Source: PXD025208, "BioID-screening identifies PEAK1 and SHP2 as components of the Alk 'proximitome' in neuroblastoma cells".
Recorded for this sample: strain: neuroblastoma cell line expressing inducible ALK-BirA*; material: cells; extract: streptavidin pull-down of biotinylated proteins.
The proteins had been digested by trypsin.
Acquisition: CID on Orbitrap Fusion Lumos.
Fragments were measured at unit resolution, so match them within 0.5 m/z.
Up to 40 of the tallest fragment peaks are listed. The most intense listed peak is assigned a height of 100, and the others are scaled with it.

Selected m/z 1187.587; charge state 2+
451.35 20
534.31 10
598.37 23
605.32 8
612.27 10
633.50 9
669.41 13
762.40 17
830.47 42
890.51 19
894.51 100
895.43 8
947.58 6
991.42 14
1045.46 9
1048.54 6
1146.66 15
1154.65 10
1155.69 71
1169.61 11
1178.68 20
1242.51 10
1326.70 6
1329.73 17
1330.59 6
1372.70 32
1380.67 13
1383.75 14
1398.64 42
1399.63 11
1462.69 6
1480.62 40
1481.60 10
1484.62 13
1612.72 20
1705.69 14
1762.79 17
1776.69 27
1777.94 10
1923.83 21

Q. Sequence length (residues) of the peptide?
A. Its length is 17 residues.

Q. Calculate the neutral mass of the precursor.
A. 2373.159 Da, found by subtracting 1.00728 from the m/z and multiplying the difference by 2.

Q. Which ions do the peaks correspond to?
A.
| m/z | ion |
|---|---|
| 451.35 | y(1) +K[+304.2071] |
| 598.37 | y(2) +M[+15.9949] |
| 669.41 | y(3) +A |
| 894.51 | y(5) +PQ |
| 1045.46 | y(6) +C[+47.9847] |
| 1326.70 | y(9) +GHS |
| 1383.75 | y(10) +G |
| 1484.62 | y(11) +T |
| 1612.72 | y(13) +GA |
| 633.50 | b(3) +[+304.2071]-SLQ |
| 762.40 | b(4) +E |
| 890.51 | b(6) +GA |
| 991.42 | b(7) +T |
| 1048.54 | b(8) +G |
| 1242.51 | b(10) +GH |
| 1329.73 | b(11) +S |
| 1480.62 | b(12) +C[+47.9847] |
| 1705.69 | b(14) +PQ |
| 1776.69 | b(15) +A |
| 1923.83 | b(16) +M[+15.9949] |
| 1462.69 | b(12)-H2O |
| 605.32 | a(3) |
| 1178.68 | prec-H2O^2+ |
| 895.43 | y(5) isotope |
| 1330.59 | b(11) isotope |
| 1481.60 | b(12) isotope |

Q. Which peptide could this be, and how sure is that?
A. [+304.2071]-SLQEGATGGHSC[+47.9847]PQAM[+15.9949]K[+304.2071] 90%